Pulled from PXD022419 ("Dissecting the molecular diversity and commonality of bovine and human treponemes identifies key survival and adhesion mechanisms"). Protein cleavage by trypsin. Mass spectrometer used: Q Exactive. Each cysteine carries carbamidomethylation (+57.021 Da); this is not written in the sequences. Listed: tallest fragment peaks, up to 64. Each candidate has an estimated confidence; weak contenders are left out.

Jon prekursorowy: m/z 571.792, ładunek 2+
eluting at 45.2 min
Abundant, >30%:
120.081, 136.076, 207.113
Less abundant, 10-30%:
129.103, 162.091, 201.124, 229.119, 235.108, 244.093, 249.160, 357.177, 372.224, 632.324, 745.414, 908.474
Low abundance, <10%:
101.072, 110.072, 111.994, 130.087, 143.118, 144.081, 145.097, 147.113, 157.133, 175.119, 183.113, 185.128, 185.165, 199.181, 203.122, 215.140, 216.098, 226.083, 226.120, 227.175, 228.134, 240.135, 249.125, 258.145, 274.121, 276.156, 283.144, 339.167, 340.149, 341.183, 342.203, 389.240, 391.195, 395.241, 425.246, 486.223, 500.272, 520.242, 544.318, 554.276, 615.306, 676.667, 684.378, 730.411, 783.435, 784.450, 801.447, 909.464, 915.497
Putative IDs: {"SFYLNELEK": "99%"}
PTMs: none | Molecular formula: C53H79N11O17 | Theoretical neutral mass: 1141.5655 Da | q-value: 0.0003 | Source protein: Glucose-6-phosphate isomerase (pgi, S6A839) | Location: 116-124 | Measured neutral mass: 1141.569 Da | Stretches of unproven order: S1-F2, N5-E6
Fragment ions: 207.113 a2; 136.076 immonium Y; 120.081 immonium F; 129.103 y1-H2O; 357.177 int LNE; 632.324 y5; 908.474 y7; 745.414 y6; 244.093 int NE; 235.108 b2; 147.113 y1; 258.145 y2-H2O; 520.242 int YLNE; 130.087 y1-NH3; 389.240 y3; 276.156 y2; 228.134 int LN; 391.195 int YLN; 486.223 int NELE; 216.098 int NE-CO; 226.083 int NE-H2O; 500.272 y4-H2O; 339.167 int LNE-H2O
Looks chimeric with: DLLASVTAPQK/2 at m/z 571.83, with 229.119 b2; 342.203 b3; 372.224 y3; 730.411 y7; 801.447 y8